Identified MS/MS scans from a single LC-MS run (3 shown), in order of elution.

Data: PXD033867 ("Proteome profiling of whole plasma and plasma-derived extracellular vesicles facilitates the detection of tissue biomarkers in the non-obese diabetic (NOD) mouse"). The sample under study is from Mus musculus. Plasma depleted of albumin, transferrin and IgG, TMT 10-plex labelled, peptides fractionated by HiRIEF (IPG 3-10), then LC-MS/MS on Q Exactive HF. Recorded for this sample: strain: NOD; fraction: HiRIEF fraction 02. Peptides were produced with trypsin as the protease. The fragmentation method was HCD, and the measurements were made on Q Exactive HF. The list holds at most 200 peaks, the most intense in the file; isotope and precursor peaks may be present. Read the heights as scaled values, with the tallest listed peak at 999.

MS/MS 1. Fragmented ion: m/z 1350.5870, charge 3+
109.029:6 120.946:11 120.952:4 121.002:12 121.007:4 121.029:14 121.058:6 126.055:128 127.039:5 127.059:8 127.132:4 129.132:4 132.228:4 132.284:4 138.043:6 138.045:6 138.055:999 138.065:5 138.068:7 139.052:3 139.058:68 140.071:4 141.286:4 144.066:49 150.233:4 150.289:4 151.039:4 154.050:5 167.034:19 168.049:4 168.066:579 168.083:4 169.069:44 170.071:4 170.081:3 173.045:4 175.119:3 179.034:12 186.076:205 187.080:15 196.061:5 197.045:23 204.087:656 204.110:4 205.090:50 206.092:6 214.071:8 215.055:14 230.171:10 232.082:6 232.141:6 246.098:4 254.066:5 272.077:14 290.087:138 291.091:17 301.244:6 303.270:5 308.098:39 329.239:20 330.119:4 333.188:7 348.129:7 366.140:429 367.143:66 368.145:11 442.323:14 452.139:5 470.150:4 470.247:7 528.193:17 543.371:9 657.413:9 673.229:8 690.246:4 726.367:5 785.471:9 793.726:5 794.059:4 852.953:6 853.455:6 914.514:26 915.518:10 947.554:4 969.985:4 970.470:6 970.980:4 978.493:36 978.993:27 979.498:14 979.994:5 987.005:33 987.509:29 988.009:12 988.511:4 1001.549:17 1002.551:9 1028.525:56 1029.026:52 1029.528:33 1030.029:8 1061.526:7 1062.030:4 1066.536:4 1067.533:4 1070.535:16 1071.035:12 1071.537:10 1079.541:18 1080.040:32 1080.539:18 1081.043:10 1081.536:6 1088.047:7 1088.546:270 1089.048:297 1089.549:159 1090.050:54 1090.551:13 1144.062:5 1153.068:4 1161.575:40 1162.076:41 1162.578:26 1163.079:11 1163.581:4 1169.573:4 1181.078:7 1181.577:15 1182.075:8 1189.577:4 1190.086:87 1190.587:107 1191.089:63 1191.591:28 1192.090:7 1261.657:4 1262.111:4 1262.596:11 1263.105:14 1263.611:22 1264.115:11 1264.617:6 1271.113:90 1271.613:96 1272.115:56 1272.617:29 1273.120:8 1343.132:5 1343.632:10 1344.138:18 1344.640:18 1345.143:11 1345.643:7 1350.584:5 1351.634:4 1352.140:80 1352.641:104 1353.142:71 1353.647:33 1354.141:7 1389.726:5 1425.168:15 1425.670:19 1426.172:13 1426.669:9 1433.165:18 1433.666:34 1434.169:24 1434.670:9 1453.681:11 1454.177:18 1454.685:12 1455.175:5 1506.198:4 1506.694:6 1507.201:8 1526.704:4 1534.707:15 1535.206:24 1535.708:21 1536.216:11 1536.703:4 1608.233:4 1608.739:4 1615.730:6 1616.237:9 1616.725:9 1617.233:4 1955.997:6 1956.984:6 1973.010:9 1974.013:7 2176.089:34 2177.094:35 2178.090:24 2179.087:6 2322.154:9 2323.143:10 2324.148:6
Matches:
1. [TMT6plex]-VLTNQESPYQN[Glycan:HexNAc4Hex5Fuc1NeuGc1]HTGR selected as M+1, probability 0.90
Modified residues: a TMT 6/10/11-plex tag on the N-terminus and an N-glycan of composition HexNAc4Hex5Fuc1NeuGc1 on N11 | Explained intensity: 74% | Cleavages seen: 4 of 14 | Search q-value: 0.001
Labelled peaks: reporter at 127.132 | reporter at 129.132 | HexNAc fragment oxonium at 138.055 | HexNAc fragment oxonium at 144.066 | HexNAc-2H2O oxonium at 168.066 | HexNAc-2H2O oxonium isotope at 169.069 | HexNAc-2H2O oxonium 2nd isotope at 170.071 | HexNAc-H2O oxonium at 186.076 | HexNAc-H2O oxonium isotope at 187.080 | HexNAc oxonium at 204.087 | HexNAc oxonium isotope at 205.090 | HexNAc oxonium 2nd isotope at 206.092 | whole tag at 230.171 | NeuGc-H2O oxonium at 290.087 | NeuGc-H2O oxonium isotope at 291.091 | NeuGc oxonium at 308.098 | b1 at 329.239 | HexHexNAc oxonium at 366.140 | HexHexNAc oxonium isotope at 367.143 | HexHexNAc oxonium 2nd isotope at 368.145 | b2 at 442.323 | Hex2HexNAc oxonium at 528.193 | b6 at 914.514 | b6 isotope at 915.518 | Y0^2 at 987.005 | Y0^2 isotope at 987.509 | Y0^2 2nd isotope at 988.009 | Y0^2 3rd isotope at 988.511 | b7 at 1001.549 | b7 isotope at 1002.551 | Y1^2 at 1088.546 | Y1^2 isotope at 1089.048 | Y1^2 2nd isotope at 1089.549 | Y1^2 3rd isotope at 1090.050 | Y1+Fuc^2 at 1161.575 | Y1+Fuc^2 isotope at 1162.076 | Y1+Fuc^2 2nd isotope at 1162.578 | Y1+Fuc^2 3rd isotope at 1163.079 | Y2^2 at 1190.086 | Y2^2 isotope at 1190.587 | Y2^2 2nd isotope at 1191.089 | Y2^2 3rd isotope at 1191.591 | Y3^2 at 1271.113 | Y3^2 isotope at 1271.613 | Y3^2 2nd isotope at 1272.115 | Y3^2 3rd isotope at 1272.617 | Y5^2 at 1433.165 | Y5^2 isotope at 1433.666 | Y5^2 2nd isotope at 1434.169 | Y5^2 3rd isotope at 1434.670 | Y1 at 2176.089 | Y1 isotope at 2177.094 | Y1 2nd isotope at 2178.090 | Y1 3rd isotope at 2179.087

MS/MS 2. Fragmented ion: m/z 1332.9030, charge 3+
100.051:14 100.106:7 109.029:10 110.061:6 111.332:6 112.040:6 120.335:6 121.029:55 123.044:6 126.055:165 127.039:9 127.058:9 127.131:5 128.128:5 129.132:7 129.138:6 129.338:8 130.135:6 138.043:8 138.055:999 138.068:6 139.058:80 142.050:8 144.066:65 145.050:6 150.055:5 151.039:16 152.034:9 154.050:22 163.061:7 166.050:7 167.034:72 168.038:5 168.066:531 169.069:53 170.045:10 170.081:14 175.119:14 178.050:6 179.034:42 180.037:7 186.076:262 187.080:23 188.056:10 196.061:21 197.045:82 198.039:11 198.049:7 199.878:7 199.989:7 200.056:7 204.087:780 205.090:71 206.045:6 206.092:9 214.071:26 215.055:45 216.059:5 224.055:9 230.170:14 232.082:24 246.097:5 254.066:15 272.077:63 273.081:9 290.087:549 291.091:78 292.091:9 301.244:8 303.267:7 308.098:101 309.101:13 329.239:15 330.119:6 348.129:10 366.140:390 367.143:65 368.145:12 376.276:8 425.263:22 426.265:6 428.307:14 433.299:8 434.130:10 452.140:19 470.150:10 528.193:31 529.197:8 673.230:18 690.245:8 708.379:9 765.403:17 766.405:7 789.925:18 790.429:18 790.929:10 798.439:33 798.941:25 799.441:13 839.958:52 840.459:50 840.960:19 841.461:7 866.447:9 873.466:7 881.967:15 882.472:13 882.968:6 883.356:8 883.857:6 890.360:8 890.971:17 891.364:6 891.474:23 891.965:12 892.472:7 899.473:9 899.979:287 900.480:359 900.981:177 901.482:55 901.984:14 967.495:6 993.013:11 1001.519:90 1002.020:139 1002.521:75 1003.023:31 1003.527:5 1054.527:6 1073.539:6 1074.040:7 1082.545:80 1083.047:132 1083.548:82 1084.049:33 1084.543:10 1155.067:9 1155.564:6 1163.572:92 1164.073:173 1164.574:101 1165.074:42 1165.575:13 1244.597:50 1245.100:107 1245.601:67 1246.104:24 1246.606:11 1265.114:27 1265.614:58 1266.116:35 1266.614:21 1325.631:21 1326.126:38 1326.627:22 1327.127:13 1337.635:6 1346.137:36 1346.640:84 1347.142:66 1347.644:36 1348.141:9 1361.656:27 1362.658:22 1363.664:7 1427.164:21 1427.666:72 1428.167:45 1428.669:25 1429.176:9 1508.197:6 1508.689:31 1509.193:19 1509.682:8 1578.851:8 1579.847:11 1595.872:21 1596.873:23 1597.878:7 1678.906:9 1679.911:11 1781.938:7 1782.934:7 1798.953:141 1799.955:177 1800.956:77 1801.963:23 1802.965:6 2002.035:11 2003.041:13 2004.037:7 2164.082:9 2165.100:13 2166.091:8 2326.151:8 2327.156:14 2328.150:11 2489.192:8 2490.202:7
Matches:
1. [TMT6plex]-VVN[Glycan:HexNAc4Hex6NeuGc2]STTGPGEHLR selected as M+2, probability 0.90
Modified residues: a TMT 6/10/11-plex tag on the N-terminus and an N-glycan of composition HexNAc4Hex6NeuGc2 on N3 | Explained intensity: 75% | Cleavages seen: 5 of 12 | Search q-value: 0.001
Labelled peaks: reporter at 127.131 | reporter at 128.128 | reporter at 129.132 | reporter at 129.138 | reporter at 130.135 | HexNAc fragment oxonium at 138.055 | HexNAc fragment oxonium isotope at 139.058 | HexNAc fragment oxonium at 144.066 | HexNAc-2H2O oxonium at 168.066 | HexNAc-2H2O oxonium isotope at 169.069 | y1 at 175.119 | HexNAc-H2O oxonium at 186.076 | HexNAc-H2O oxonium isotope at 187.080 | HexNAc oxonium at 204.087 | HexNAc oxonium isotope at 205.090 | HexNAc oxonium 2nd isotope at 206.092 | whole tag at 230.170 | NeuGc-H2O oxonium at 290.087 | NeuGc-H2O oxonium isotope at 291.091 | NeuGc-H2O oxonium 2nd isotope at 292.091 | NeuGc oxonium at 308.098 | NeuGc oxonium isotope at 309.101 | b1 at 329.239 | HexHexNAc oxonium at 366.140 | HexHexNAc oxonium isotope at 367.143 | HexHexNAc oxonium 2nd isotope at 368.145 | y3 at 425.263 | y3 isotope at 426.265 | b2 at 428.307 | Hex2HexNAc oxonium at 528.193 | Hex2HexNAc oxonium isotope at 529.197 | y7 at 765.403 | y7 isotope at 766.405 | Y0^2 at 798.439 | Y0^2 isotope at 798.941 | Y0^2 2nd isotope at 799.441 | Y1^2 at 899.979 | Y1^2 isotope at 900.480 | Y1^2 2nd isotope at 900.981 | Y1^2 3rd isotope at 901.482 | Y2^2 at 1001.519 | Y2^2 isotope at 1002.020 | Y2^2 2nd isotope at 1002.521 | Y2^2 3rd isotope at 1003.023 | Y3^2 at 1082.545 | Y3^2 isotope at 1083.047 | Y3^2 2nd isotope at 1083.548 | Y3^2 3rd isotope at 1084.049 | Y4^2 at 1163.572 | Y4^2 isotope at 1164.073 | Y4^2 2nd isotope at 1164.574 | Y4^2 3rd isotope at 1165.074 | Y5^2 at 1244.597 | Y5^2 isotope at 1245.100 | Y5^2 2nd isotope at 1245.601 | Y5^2 3rd isotope at 1246.104 | Y0 at 1595.872 | Y0 isotope at 1596.873 | Y0 2nd isotope at 1597.878 | Y1 at 1798.953 | Y1 isotope at 1799.955 | Y1 2nd isotope at 1800.956 | Y1 3rd isotope at 1801.963 | Y2 at 2002.035 | Y2 isotope at 2003.041 | Y2 2nd isotope at 2004.037

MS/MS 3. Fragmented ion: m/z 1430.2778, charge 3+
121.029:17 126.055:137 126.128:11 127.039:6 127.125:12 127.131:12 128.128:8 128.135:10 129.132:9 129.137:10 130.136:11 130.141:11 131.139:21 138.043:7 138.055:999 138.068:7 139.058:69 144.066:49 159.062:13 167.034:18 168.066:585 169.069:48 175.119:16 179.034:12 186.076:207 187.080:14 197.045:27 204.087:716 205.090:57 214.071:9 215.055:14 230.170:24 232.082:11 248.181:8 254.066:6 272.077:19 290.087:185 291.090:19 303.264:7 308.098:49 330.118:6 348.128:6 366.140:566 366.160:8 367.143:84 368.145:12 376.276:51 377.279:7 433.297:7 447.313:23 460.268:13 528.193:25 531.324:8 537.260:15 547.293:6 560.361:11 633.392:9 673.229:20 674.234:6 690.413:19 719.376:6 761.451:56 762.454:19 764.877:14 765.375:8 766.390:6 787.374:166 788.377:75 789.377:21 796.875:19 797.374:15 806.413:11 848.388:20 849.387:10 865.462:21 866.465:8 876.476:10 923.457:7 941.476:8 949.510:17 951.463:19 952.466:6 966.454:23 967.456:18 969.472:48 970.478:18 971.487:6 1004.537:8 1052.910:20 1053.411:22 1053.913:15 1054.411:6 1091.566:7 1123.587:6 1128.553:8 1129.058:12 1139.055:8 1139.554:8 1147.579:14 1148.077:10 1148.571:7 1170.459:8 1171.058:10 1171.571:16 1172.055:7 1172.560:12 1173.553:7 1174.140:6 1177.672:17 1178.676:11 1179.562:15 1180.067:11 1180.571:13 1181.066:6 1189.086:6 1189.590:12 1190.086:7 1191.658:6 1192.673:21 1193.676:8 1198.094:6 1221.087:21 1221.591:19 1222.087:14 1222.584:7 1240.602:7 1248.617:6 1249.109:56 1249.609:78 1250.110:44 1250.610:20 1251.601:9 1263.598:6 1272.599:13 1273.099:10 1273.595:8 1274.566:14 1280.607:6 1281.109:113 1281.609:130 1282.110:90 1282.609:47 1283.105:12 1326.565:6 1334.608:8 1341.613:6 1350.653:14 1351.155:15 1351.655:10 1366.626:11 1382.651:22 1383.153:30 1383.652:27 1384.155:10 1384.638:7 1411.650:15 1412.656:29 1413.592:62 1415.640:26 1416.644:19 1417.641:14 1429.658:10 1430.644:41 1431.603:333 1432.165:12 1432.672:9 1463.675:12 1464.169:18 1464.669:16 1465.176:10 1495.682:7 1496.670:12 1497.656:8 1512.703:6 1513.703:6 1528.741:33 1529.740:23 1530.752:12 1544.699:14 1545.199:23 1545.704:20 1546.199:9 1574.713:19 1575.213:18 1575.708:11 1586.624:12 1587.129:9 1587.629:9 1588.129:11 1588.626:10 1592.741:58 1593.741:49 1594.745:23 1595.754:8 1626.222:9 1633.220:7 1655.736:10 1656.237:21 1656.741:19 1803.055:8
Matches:
1. [TMT6plex]-N[Glycan:HexNAc4Hex5NeuGc1]ATSYPPM[Oxidation]C[Carbamidomethyl]SQDAGWAK[TMT6plex] selected as M+1, probability 0.90
Modified residues: a TMT 6/10/11-plex tag on the N-terminus, an N-glycan of composition HexNAc4Hex5NeuGc1 on N1, oxidation on M8, carbamidomethylation on C9 and a TMT 6/10/11-plex tag on K17 | Explained intensity: 66% | Cleavages seen: 5 of 16 | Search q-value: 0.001
Labelled peaks: reporter at 126.128 | reporter at 127.125 | reporter at 127.131 | reporter at 128.128 | reporter at 128.135 | reporter at 129.132 | reporter at 129.137 | reporter at 130.136 | reporter at 130.141 | reporter at 131.139 | HexNAc fragment oxonium at 138.055 | HexNAc fragment oxonium isotope at 139.058 | HexNAc fragment oxonium at 144.066 | HexNAc-2H2O oxonium at 168.066 | HexNAc-2H2O oxonium isotope at 169.069 | HexNAc-H2O oxonium at 186.076 | HexNAc-H2O oxonium isotope at 187.080 | HexNAc oxonium at 204.087 | HexNAc oxonium isotope at 205.090 | whole tag at 230.170 | NeuGc-H2O oxonium at 290.087 | NeuGc-H2O oxonium isotope at 291.090 | NeuGc oxonium at 308.098 | HexHexNAc oxonium at 366.140 | HexHexNAc oxonium isotope at 367.143 | HexHexNAc oxonium 2nd isotope at 368.145 | y1 at 376.276 | y1 isotope at 377.279 | y2 at 447.313 | Hex2HexNAc oxonium at 528.193 | y4 at 690.413 | y5 at 761.451 | y5 isotope at 762.454 | y12-CH4SO^2 at 764.877 | y12-CH4SO^2 isotope at 765.375 | y12^2 at 796.875 | y12^2 isotope at 797.374 | Y0^2 at 1179.562 | Y0^2 isotope at 1180.067 | Y0^2 2nd isotope at 1180.571 | Y0^2 3rd isotope at 1181.066 | Y1^2 at 1281.109 | Y1^2 isotope at 1281.609 | Y1^2 2nd isotope at 1282.110 | Y1^2 3rd isotope at 1282.609 | Y2^2 at 1382.651 | Y2^2 isotope at 1383.153 | Y2^2 2nd isotope at 1383.652 | Y2^2 3rd isotope at 1384.155 | Y3^2 at 1463.675 | Y3^2 isotope at 1464.169 | Y3^2 2nd isotope at 1464.669 | Y3^2 3rd isotope at 1465.176 | y12-CH4SO at 1528.741 | y12-CH4SO isotope at 1529.740 | y12-CH4SO 2nd isotope at 1530.752 | Y4^2 at 1544.699 | Y4^2 isotope at 1545.199 | Y4^2 2nd isotope at 1545.704 | Y4^2 3rd isotope at 1546.199 | y12 at 1592.741 | y12 isotope at 1593.741 | y12 2nd isotope at 1594.745 | y12 3rd isotope at 1595.754